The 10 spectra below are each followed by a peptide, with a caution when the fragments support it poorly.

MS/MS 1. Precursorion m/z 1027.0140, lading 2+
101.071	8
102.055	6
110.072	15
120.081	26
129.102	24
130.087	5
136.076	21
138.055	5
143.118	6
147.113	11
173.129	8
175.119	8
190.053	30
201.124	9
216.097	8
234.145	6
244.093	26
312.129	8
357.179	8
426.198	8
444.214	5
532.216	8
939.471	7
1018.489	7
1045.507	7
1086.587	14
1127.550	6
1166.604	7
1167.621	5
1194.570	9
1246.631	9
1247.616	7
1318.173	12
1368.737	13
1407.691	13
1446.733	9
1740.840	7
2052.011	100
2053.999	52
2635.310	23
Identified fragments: {"147.11": "y1", "234.15": "y2", "1407.69": "y13", "939.47": "y17++", "312.13": "b3", "532.22": "b5", "129.10": "y1-H2O", "130.09": "y1-NH3", "2052.01": "p", "110.07": "immonium H", "136.08": "immonium Y"}
Best match: SSHGYLC(+57.02)DVTNIASSLLSK picked at isotope +1
Match confidence: good, 85%
Elemental formula: C87H142N24O31S; Explained intensity: 38%; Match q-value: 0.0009

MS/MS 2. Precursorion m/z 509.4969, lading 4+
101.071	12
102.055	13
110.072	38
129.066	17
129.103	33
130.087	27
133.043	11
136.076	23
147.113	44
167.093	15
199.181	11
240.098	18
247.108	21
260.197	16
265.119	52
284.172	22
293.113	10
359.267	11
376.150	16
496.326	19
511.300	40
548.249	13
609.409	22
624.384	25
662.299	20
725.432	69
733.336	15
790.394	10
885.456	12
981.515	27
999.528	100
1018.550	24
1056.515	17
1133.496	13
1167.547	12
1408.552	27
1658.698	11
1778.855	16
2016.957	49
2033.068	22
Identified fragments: {"147.11": "y1", "260.20": "y2", "359.27": "y3", "496.33": "y4", "609.41": "y5", "1056.52": "y9", "1778.86": "y15", "129.10": "y1-H2O", "130.09": "y1-NH3", "1167.55": "y10-H2O", "240.10": "b2-NH3", "662.30": "b5-H2O", "733.34": "b6-H2O", "1133.50": "b10-H2O", "1408.55": "b12-H2O", "1658.70": "b14-H2O", "101.07": "a1", "102.06": "immonium E", "110.07": "immonium H", "133.04": "immonium C(cam)"}
Best match: QQTQH(+57.02)AVEGDC(+57.02)DIHVLK
Match confidence: speculative, 35%

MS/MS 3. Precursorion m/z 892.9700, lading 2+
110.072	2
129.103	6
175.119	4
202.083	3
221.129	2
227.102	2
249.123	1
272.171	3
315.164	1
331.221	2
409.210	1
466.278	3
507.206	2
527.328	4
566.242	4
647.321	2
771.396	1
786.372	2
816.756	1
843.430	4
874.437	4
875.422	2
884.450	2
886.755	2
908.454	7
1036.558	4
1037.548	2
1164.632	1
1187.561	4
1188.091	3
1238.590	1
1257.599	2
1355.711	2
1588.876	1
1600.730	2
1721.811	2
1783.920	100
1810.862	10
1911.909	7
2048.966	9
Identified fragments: {"175.12": "y1", "272.17": "y2", "527.33": "y5", "771.40": "y7", "908.45": "y8", "1036.56": "y9", "1164.63": "y10", "249.12": "b2", "507.21": "b4", "1257.60": "b10", "221.13": "a2", "1783.92": "p", "110.07": "immonium H"}
Best match: TFEELKKHEDAAIPR picked at isotope +1
Match confidence: good, 90%
Elemental formula: C79H126N22O25; Explained intensity: 60%; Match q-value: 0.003

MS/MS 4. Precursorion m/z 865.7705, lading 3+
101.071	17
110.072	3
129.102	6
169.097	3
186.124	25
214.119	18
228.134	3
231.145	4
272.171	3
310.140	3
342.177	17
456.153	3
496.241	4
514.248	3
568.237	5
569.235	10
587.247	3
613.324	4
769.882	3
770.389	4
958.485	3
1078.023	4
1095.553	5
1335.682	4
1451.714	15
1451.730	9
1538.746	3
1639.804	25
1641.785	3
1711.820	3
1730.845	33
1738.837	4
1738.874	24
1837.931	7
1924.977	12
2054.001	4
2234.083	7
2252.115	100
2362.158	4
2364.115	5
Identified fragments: {"272.17": "y2", "958.49": "y9", "1095.55": "y10", "1451.73": "y14", "1538.75": "y15", "769.88": "y15++", "1639.80": "y16", "1738.87": "y17", "1837.93": "y18", "1924.98": "y19", "2054.00": "y20", "1078.02": "y21++", "2252.12": "y22", "214.12": "b2", "342.18": "b3", "613.32": "y6-NH3", "2234.08": "y22-H2O", "2362.16": "y23-H2O", "186.12": "a2", "169.10": "internal PA", "228.13": "internal VQ", "514.25": "internal PTESV", "101.07": "immonium Q", "110.07": "immonium H", "770.39": "y15++ isotope"}
Best match: NVQPTESVVTSPASTHQEASSALPR picked at isotope +2
Match confidence: firm, 99%
Elemental formula: C108H177N33O41; Explained intensity: 75%; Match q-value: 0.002

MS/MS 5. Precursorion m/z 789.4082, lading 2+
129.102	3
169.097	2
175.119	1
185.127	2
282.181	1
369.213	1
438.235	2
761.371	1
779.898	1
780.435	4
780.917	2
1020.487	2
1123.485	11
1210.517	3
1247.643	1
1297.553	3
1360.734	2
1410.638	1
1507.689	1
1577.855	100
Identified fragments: {"1020.49": "y9", "1247.64": "y11", "1360.73": "y12", "129.10": "y1-H2O", "779.90": "p-H2O++"}
Best match: TDIKVVDKDSEEAK picked at isotope +1
Match confidence: tentative, 60%

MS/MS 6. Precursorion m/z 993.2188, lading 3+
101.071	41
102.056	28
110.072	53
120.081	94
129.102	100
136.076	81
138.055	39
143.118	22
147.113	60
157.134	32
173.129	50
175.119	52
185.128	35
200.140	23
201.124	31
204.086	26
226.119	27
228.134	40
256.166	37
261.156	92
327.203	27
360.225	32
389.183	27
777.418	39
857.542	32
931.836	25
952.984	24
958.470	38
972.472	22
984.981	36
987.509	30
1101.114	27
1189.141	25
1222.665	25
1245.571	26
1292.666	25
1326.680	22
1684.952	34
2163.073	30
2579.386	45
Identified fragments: {"147.11": "y1", "261.16": "y2", "360.23": "y3", "1684.95": "y14", "2579.39": "y21", "185.13": "b2", "256.17": "b3", "327.20": "b4", "777.42": "b8", "1292.67": "b12", "129.10": "y1-H2O", "157.13": "a2", "101.07": "immonium Q", "102.06": "immonium E", "110.07": "immonium H", "120.08": "immonium F"}
Best match: ALAAAHELLC(+57.02)NKPEQEKFLLVQLVNK picked at isotope +1
Match confidence: fair, 70%
Next best: ALAAAHELLC(+57.02)N(+0.98)KPEQEKFLLVQLVNK [speculative, 20%]
Either deamidation, or the instrument picked a heavier isotope.

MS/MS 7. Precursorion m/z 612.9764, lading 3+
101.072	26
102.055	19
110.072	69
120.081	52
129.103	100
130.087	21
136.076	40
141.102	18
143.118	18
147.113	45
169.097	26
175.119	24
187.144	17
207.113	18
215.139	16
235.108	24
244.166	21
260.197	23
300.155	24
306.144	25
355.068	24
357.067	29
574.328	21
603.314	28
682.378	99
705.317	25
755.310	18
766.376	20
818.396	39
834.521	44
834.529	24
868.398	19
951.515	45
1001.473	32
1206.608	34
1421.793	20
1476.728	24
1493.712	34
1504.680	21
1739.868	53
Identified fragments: {"682.38": "y6", "951.52": "y9", "755.31": "b7-H2O", "868.40": "b8-H2O", "102.06": "immonium E", "110.07": "immonium H"}
Best match: TC(+57.02)HSTVSLPATPAETVR(+10.01)
Match confidence: tentative, 60%

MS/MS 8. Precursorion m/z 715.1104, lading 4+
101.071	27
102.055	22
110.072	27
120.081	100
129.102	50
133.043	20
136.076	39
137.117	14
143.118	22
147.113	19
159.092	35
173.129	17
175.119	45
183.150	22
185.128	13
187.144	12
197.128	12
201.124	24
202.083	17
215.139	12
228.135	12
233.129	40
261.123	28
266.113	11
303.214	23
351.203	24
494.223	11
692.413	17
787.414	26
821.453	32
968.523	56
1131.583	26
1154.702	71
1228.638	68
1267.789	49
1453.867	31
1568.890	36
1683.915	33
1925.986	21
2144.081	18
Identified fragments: {"175.12": "y1", "303.21": "y2", "1154.70": "y10", "1267.79": "y11", "1453.87": "y12", "1568.89": "y13", "1683.92": "y14", "266.11": "b3-H2O", "494.22": "b5-H2O", "102.06": "a1", "101.07": "immonium Q", "133.04": "immonium C(cam)", "159.09": "immonium W"}
Best match: EGPIDLGSC(+57.02)NQDDWISAVRPVIEKR picked at isotope +3
Match confidence: good, 85%
Elemental formula: C122H196N36O41S; Explained intensity: 35%; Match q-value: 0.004

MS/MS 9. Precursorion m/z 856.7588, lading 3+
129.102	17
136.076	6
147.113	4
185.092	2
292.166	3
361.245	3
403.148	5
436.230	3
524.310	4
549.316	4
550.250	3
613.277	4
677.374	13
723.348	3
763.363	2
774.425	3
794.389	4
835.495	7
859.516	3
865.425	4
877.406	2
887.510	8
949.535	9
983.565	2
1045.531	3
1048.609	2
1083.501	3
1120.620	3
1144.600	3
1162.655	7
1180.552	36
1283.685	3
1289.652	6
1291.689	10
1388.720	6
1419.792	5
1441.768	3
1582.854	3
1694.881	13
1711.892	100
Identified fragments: {"147.11": "y1", "723.35": "y7", "794.39": "y8", "865.43": "y9", "1083.50": "y11", "1180.55": "y12", "436.23": "b4", "549.32": "b5", "677.37": "b6", "774.43": "b7", "887.51": "b8", "1289.65": "b12", "1388.72": "b13", "129.10": "y1-H2O", "859.52": "a8", "403.15": "internal SAED"}
Best match: AGH(+57.02)IIQPISAEDVPSMAATTDTGTK
Match confidence: speculative, 35%
Next best: (+57.02)-AGHIIQPISAEDVPSMAATTDTGTK [speculative, 30%]
Localization is not certain.

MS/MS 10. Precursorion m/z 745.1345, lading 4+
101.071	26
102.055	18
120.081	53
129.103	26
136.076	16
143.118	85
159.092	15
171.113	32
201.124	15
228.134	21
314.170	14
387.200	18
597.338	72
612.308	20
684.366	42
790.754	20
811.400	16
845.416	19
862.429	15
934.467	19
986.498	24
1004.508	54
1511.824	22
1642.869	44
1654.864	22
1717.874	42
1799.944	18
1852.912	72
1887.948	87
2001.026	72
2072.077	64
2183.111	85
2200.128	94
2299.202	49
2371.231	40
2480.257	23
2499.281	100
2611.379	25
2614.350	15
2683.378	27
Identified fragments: {"387.20": "y3", "597.34": "y5", "684.37": "y6", "1511.82": "y13", "1642.87": "y14", "2001.03": "y18", "862.43": "b7", "934.47": "b25+++", "845.42": "b7-NH3", "1717.87": "b16-H2O", "101.07": "a1", "102.06": "immonium E", "120.08": "immonium F", "159.09": "immonium W"}
Best match: QDLKETFIDSGVMSAIKEWLSPLPDR picked at isotope +2
Match confidence: good, 90%
Elemental formula: C133H211N33O42S; Explained intensity: 31%; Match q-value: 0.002

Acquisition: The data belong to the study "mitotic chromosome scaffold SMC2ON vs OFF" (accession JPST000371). Source organism: Gallus gallus. The study compares the protein composition of mitotic chromosome scaffolds from chicken cells with the condensin subunit SMC2 switched on or off. It uses SILAC labelling so that both conditions are mixed and quantified within the same runs. Mitotic chromosome scaffolds isolated from SILAC-labelled cells with SMC2 on or off, mixed, digested and analysed by LC-MS/MS with HCD on an LTQ Orbitrap Velos. Protease for the digest: trypsin. The experiment used LTQ Orbitrap Velos as its mass spectrometer.